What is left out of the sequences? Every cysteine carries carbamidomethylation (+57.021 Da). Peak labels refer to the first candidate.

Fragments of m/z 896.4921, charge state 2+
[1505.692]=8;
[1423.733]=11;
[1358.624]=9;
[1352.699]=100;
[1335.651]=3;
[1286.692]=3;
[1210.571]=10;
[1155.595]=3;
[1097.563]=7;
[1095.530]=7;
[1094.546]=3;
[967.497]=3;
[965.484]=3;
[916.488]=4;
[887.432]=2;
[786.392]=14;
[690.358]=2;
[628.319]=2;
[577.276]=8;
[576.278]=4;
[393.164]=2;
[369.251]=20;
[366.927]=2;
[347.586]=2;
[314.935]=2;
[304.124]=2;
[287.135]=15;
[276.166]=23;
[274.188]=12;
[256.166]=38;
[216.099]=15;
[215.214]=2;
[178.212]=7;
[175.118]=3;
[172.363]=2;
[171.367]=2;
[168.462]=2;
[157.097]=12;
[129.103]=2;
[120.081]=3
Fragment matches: 129.103: a1 | 157.097: b1 | 175.118: y1 | 256.166: b2 | 274.188: y2 | 369.251: b3 | 628.319: y11(2+) | 786.392: y6 | 887.432: y7 | 1097.563: y9 | 1335.651: y12-NH3 | 1352.699: y12 | 1423.733: y13
First choice: [+43.0058]-LVLAPTGPLTPYHDVR (prob. 90%)
Elemental formula: C82H130N22O23
Monoisotopic mass: 1790.9679 Da
Mass error: +1.0 ppm
Bonds covered: 10 of 15
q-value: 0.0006
Source protein: Aminopeptidase W07G4.4 (LOC113506144, A0A7E5WVD4)
Protein positions: 71-86
Measured neutral mass: 1790.970 Da
Stretches of unproven order: T6-G7, P8-L9, P11-D14

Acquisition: The study covers Spodoptera frugiperda and Trichoplusia ni. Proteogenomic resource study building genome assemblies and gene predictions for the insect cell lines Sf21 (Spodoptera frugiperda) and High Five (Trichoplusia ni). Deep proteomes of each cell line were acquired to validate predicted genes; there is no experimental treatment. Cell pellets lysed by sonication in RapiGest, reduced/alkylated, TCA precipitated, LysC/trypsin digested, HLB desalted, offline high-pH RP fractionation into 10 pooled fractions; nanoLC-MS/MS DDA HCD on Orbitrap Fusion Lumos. Sample conditions: strain: High Five; material: cells; extract: tryptic peptides, high pH reversed-phase prefractionated; method: MaxQuant Andromeda peak list, HCD FTMS. enzyme=trypsin. Processing: isotope clusters collapsed and converted to charge 1; other peaks left as measured.